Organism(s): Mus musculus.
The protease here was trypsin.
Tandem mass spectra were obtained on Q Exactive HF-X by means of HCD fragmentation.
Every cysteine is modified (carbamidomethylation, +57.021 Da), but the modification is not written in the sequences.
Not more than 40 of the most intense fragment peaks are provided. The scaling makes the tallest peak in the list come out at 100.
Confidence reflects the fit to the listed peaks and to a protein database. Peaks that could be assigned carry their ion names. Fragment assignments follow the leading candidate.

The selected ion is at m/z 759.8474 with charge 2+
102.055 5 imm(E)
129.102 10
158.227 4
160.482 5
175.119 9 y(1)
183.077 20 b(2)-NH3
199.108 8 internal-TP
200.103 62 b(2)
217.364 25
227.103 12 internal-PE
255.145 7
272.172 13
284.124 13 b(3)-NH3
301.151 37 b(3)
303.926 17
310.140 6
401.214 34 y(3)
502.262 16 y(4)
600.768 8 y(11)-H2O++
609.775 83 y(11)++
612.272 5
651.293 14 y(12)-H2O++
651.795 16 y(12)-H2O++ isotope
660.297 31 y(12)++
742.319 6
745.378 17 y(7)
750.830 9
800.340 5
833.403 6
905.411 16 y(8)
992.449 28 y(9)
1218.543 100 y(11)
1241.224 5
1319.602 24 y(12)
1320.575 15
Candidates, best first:
- AQTPESCGSVTPER: very strong, 98%
Theoretical neutral mass: 1517.6780 Da | Precursor error: +1.5 ppm | Share of listed intensity explained: 80% | Backbone bonds with an ion: 8 of 13 | Stretches of unproven order: A1-Q2, P4-E5, G8-V10, P12-E13